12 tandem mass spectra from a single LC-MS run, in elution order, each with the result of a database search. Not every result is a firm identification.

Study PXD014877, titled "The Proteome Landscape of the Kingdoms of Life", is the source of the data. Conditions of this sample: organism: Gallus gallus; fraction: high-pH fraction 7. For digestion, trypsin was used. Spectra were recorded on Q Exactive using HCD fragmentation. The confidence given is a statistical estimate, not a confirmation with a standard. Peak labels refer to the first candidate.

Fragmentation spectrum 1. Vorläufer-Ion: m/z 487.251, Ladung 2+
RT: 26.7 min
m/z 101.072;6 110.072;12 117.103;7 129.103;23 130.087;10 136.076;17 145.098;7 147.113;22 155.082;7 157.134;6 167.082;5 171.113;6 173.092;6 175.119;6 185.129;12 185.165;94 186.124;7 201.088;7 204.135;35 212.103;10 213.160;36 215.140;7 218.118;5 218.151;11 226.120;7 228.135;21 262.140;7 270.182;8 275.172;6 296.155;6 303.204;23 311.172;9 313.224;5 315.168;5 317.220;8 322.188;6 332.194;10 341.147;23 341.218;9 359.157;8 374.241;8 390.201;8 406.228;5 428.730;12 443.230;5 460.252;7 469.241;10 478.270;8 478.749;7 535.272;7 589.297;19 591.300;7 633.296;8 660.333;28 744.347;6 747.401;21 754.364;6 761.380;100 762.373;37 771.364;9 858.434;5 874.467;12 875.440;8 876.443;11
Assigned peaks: 129.103 y1-H2O, 130.087 y1-NH3, 147.113 y1, 212.103 b2, 406.228 y4, 535.272 y5, 858.434 y8-H2O, 876.443 y8
Candidate sequences:
1. PNNIESATK (favoured, 80%)

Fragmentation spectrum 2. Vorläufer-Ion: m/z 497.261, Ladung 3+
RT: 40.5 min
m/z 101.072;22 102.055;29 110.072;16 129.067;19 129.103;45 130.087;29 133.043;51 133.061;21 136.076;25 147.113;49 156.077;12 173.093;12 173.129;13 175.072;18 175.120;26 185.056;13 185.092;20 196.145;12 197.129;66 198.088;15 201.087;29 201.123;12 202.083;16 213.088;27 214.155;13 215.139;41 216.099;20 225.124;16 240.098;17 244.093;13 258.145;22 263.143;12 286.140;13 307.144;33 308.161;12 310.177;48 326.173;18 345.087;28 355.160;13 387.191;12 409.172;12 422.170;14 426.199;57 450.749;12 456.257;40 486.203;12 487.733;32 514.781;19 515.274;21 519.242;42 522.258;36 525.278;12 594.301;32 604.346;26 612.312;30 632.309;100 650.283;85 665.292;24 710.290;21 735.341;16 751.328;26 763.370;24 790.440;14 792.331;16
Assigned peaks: 101.072 Imm-Q, 102.055 a1, 175.120 y1, 215.139 a2, 225.124 b2-H2O, 450.749 y8-H2O++, 514.781 y9-H2O++, 515.274 y9-NH3++, 604.346 y5, 790.440 y7
Candidate sequences:
1. ELAEQQSVETAKR picked at isotope +1 (outside chance, 35%)

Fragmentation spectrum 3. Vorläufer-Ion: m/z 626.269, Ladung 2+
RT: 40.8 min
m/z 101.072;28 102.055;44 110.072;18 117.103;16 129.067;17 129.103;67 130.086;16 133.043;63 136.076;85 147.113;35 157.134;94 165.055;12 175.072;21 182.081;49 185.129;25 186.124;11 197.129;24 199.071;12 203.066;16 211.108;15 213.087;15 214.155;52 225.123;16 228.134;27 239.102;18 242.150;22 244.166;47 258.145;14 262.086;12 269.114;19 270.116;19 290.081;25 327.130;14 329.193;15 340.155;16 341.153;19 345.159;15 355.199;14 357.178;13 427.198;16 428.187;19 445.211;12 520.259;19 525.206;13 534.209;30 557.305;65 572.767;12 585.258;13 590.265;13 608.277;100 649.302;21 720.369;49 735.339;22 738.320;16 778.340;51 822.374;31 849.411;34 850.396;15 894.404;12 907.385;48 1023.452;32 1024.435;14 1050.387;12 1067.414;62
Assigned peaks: 101.072 Imm-Q, 102.055 Imm-E, 129.103 y1-H2O, 130.086 y1-NH3, 133.043 Imm-C(cam), 147.113 y1, 157.134 a2, 185.129 b2, 258.145 y2-NH3, 345.159 b3, 520.259 y4, 525.206 y8-H2O++, 534.209 y8++, 649.302 y5, 778.340 y6, 907.385 y7, 1050.387 y8-NH3, 1067.414 y8
Candidate sequences:
1. ALC[Carbamidomethyl]EEENMQK (secure, 99%)

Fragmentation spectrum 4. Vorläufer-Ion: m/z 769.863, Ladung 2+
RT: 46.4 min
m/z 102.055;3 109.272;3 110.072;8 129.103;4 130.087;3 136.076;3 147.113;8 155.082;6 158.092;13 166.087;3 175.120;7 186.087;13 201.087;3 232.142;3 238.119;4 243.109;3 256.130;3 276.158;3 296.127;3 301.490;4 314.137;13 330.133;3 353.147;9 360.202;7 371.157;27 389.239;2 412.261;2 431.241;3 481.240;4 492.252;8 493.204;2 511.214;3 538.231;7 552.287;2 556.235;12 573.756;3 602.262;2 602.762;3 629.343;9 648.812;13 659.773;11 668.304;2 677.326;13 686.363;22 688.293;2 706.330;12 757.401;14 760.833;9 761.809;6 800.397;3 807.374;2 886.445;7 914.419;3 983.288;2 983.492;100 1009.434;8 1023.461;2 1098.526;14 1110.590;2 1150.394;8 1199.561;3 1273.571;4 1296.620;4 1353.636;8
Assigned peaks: 102.055 Imm-E, 155.082 internal-GP, 158.092 a2, 175.120 y1, 186.087 b2, 201.087 internal-EA, 232.142 y2, 238.119 internal-GPT-H2O, 243.109 b3, 256.130 internal-GPT, 296.127 internal-PTD-H2O, 314.137 internal-PTD, 360.202 y4, 371.157 internal-GPTD, 431.241 y5, 492.252 y11++, 538.231 b6-H2O, 556.235 b6, 629.343 y7, 648.812 y14++, 677.326 y15++, 686.363 y8, 757.401 y9, 886.445 y10, 983.492 y11, 1098.526 y12, 1199.561 y13, 1296.620 y14, 1353.636 y15
Candidate sequences:
1. [Carbamidomethyl]-GAGPTDPEAGPTAGAGR (favoured, 70%)

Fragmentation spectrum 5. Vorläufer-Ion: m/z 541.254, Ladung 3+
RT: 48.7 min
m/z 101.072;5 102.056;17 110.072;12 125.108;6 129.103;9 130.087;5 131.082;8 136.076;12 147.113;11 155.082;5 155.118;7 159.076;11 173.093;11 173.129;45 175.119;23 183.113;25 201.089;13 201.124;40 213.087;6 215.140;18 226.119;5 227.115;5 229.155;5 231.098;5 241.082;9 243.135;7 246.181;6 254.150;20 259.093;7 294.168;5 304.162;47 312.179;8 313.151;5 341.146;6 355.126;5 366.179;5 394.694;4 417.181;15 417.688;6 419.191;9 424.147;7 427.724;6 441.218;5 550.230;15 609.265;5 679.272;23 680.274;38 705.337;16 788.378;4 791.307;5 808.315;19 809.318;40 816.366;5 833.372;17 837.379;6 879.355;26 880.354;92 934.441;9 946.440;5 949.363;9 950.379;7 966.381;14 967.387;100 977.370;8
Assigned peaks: 101.072 Imm-Q, 102.056 Imm-E, 110.072 Imm-H, 136.076 Imm-Y, 175.119 y1, 215.140 a2, 243.135 b2, 294.168 y2-H2O, 312.179 y2, 441.218 y3, 705.337 y5, 816.366 y6-NH3, 934.441 y7
Candidate sequences:
1. LEEENATQYTEHR picked at isotope +2 (favoured, 70%)

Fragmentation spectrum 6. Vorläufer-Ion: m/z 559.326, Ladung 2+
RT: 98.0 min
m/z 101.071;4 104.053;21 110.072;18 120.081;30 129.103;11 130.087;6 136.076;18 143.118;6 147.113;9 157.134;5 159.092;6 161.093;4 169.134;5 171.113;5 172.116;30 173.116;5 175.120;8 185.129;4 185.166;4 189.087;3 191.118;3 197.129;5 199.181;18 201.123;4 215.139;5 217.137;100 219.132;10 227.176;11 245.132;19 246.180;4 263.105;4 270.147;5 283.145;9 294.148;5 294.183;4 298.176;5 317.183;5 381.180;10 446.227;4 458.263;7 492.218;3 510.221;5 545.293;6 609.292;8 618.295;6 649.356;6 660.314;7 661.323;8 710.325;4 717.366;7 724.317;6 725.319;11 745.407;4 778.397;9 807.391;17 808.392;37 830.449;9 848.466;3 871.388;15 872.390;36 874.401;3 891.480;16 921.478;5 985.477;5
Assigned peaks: 101.071 Imm-Q, 129.103 y1-H2O, 130.087 y1-NH3, 147.113 y1, 199.181 a2, 227.176 b2, 458.263 y4-NH3, 545.293 y5-NH3, 649.356 y6, 778.397 y7, 891.480 y8
Candidate sequences:
1. LLLESSLSQK (favoured, 70%)

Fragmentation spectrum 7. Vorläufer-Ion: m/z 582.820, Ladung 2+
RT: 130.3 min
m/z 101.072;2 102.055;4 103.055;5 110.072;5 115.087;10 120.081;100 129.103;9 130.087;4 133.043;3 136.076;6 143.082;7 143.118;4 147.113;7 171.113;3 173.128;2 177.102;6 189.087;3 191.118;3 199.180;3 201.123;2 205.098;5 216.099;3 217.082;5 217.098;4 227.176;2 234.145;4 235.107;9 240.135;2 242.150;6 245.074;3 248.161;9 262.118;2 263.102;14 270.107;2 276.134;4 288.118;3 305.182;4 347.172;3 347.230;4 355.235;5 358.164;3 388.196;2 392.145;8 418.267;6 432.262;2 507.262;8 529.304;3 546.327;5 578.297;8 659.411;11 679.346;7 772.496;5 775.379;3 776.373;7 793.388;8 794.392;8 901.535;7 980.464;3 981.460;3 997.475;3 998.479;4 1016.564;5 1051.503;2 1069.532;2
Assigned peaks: 101.072 Imm-Q, 102.055 Imm-E, 120.081 Imm-F, 129.103 y1-H2O, 130.087 y1-NH3, 147.113 y1, 199.180 internal-LL-CO, 227.176 internal-LL, 234.145 y2, 235.107 a2, 242.150 internal-LQ, 263.102 b2, 305.182 y3, 355.235 internal-LLQ, 358.164 internal-DEL, 392.145 b3, 418.267 y4, 529.304 y5-NH3, 546.327 y5, 659.411 y6, 772.496 y7, 901.535 y8, 1016.564 y9
Candidate sequences:
1. FDELLQLASK picked at isotope +1 (secure, 99%)

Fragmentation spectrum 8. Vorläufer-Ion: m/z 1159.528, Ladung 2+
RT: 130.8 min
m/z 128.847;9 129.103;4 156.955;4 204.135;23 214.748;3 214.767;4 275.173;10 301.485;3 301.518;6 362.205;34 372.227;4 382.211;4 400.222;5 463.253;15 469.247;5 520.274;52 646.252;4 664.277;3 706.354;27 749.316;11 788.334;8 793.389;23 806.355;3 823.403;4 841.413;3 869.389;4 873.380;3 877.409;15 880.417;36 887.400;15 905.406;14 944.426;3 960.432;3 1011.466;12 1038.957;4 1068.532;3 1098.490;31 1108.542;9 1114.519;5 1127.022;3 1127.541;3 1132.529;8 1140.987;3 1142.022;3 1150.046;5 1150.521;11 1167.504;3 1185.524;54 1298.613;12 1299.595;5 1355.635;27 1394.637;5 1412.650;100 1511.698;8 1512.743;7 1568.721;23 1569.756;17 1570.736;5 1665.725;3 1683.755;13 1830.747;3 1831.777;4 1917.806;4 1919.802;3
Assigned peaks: 129.103 y1-H2O, 204.135 y2, 275.173 y3, 362.205 y4, 372.227 a5, 382.211 b5-H2O, 400.222 b5, 463.253 y5, 469.247 b6-H2O, 520.274 y6, 706.354 y7, 749.316 b8, 788.334 b9-H2O, 793.389 y8, 841.413 b10-CH4SO, 877.409 a10, 880.417 y9, 887.400 b10-H2O, 905.406 b10, 944.426 b11-H2O, 1011.466 y10, 1068.532 b13-CH4SO, 1098.490 y11, 1114.519 b13-H2O, 1127.022 precursor-CH4SO++, 1132.529 b13, 1150.521 precursor-NH3++, 1167.504 y12-H2O, 1185.524 y12, 1298.613 y13, 1355.635 y14, 1394.637 y15-H2O, 1412.650 y15, 1511.698 y16, 1568.721 y17, 1683.755 y18
Candidate sequences:
1. AGIGTSM[Oxidation]DGVGGLSSMSSWGTSAGK picked at isotope +1 (secure, 99%)

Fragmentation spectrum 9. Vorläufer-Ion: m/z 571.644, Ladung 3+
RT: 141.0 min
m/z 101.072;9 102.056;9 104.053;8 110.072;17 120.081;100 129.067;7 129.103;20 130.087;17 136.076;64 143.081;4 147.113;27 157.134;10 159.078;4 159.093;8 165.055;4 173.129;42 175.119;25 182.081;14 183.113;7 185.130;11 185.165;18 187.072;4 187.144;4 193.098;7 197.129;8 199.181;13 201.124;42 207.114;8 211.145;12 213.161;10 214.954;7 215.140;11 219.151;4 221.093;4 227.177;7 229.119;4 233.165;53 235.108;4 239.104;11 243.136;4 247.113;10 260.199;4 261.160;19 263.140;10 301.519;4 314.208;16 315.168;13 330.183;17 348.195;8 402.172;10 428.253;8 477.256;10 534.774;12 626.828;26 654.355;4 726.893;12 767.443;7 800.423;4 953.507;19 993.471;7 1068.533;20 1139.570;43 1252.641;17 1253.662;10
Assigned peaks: 102.056 Imm-E, 110.072 Imm-H, 120.081 Imm-F, 129.103 y1-H2O, 130.087 y1-NH3, 147.113 y1, 157.134 internal-IA-CO, 159.078 internal-AD-CO, 173.129 internal-SI-CO, 183.113 internal-SI-H2O, 185.130 internal-IA, 187.072 internal-AD, 199.181 internal-II-CO, 201.124 internal-SI, 207.114 internal-FS-CO, 215.140 internal-EI-CO, 227.177 internal-II, 233.165 a2, 235.108 internal-FS, 243.136 internal-EI, 260.199 y2, 261.160 b2, 314.208 y3-NH3, 330.183 b3-H2O, 348.195 b3, 477.256 y8++, 534.774 y9++, 626.828 y11++, 654.355 y5, 726.893 y13++, 767.443 y6, 800.423 y14++, 953.507 y8, 1068.533 y9, 1139.570 y10, 1252.641 y11, 1253.662 b11
Candidate sequences:
1. IFSIIADGEIH[Carbamidomethyl]EAIK (uncertain, 60%)
2. IFSIIADGEIHE[Carbamidomethyl]AIK (outside chance, 15%)
The fragments leave the site open.

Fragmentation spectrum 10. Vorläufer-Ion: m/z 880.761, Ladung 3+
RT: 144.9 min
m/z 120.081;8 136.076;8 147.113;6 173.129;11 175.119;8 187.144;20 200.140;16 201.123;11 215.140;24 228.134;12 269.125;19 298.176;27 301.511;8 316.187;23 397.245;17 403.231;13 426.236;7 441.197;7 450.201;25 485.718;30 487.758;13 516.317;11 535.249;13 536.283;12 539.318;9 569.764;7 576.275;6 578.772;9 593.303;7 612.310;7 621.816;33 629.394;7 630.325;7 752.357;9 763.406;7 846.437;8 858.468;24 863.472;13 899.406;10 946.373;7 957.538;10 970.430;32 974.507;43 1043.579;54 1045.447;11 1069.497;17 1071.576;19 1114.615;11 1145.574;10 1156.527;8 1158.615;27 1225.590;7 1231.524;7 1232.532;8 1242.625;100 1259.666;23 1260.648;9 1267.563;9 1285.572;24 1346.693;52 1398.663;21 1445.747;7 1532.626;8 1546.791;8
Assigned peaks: 173.129 internal-TV-CO, 175.119 y1, 201.123 internal-TV, 269.125 internal-PGN, 441.197 b8-H2O++, 450.201 b8++, 485.718 b9++, 487.758 y8++, 535.249 b10++, 536.283 b5, 569.764 b11-H2O++, 576.275 y4-NH3, 578.772 b11++, 593.303 y4, 621.816 y11++, 752.357 b7, 763.406 y6, 970.430 b9, 974.507 y8, 1069.497 b10, 1145.574 y10, 1156.527 b11, 1225.590 y11-NH3, 1242.625 y11, 1267.563 b12-H2O, 1285.572 b12, 1398.663 b13
Candidate sequences:
1. HGLEVSEM[Oxidation]AVSELPGNPNAVW[Dioxidation]TVR (probable, 85%)

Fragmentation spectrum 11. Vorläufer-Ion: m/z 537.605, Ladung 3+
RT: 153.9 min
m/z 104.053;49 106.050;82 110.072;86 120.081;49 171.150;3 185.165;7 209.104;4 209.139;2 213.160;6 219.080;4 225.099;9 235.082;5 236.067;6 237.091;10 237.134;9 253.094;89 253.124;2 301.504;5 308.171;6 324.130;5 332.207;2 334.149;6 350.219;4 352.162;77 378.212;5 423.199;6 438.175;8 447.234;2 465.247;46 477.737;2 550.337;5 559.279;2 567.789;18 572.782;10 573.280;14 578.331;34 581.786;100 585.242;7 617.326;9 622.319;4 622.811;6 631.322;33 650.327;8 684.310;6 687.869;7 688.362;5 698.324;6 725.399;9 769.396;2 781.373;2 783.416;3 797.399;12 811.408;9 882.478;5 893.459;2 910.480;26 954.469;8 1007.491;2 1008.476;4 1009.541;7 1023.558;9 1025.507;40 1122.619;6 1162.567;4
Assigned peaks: 104.053 Imm-M, 106.050 y1, 110.072 Imm-H, 120.081 Imm-F, 185.165 internal-VL-CO, 209.104 internal-AH, 209.139 internal-HV-CO, 213.160 internal-VL, 219.080 y2-H2O, 225.099 a2, 235.082 b2-H2O, 237.091 y2, 237.134 internal-HV, 253.094 b2, 308.171 internal-AHV, 324.130 internal-DAH, 334.149 b3-H2O, 350.219 internal-HVL, 352.162 b3, 423.199 internal-DAHV, 438.175 internal-NDAH, 447.234 b4-H2O, 465.247 b4, 477.737 b8++, 550.337 a5, 572.782 b10-H2O++, 573.280 b10-H2O++ M+1, 578.331 b5, 581.786 b10++, 622.319 b11-H2O++, 622.811 b11-NH3++, 631.322 b11++, 687.869 b12++, 725.399 b6, 954.469 b8, 1007.491 b9-H2O, 1008.476 b9-NH3, 1025.507 b9, 1162.567 b10
Candidate sequences:
1. DHVLLFNDAHVLMS (secure, 99%)

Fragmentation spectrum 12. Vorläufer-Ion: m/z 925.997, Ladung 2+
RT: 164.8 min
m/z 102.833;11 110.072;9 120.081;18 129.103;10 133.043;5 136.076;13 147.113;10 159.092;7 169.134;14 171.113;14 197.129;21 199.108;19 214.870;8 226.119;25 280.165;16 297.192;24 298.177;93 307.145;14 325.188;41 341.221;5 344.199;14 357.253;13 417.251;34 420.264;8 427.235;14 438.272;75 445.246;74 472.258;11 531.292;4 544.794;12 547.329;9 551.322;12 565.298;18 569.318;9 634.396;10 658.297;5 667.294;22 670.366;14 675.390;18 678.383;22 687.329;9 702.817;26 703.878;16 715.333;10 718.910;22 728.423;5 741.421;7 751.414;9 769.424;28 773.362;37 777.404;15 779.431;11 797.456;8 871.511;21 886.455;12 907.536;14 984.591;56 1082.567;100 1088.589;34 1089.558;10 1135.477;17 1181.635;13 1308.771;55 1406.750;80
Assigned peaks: 120.081 Imm-F, 129.103 y1-H2O, 147.113 y1, 169.134 internal-PV-CO, 171.113 a2, 197.129 internal-PV, 199.108 b2, 226.119 internal-PGA, 280.165 b3-H2O, 298.177 b3, 325.188 internal-PGAV, 341.221 y3, 344.199 internal-PVF, 417.251 a4, 420.264 y4-H2O, 427.235 b4-H2O, 438.272 y4, 445.246 b4, 658.297 y6-H2O, 675.390 y7-H3PO4, 703.878 y14++, 728.423 y15-H3PO4++, 751.414 b8-H2O, 769.424 b8, 773.362 y7, 984.591 y10-H3PO4, 1082.567 y10, 1181.635 y11, 1308.771 y14-H3PO4, 1406.750 y14
Candidate sequences:
1. TPVFPGAVPVLPAS[Phospho]PPPK (probable, 95%)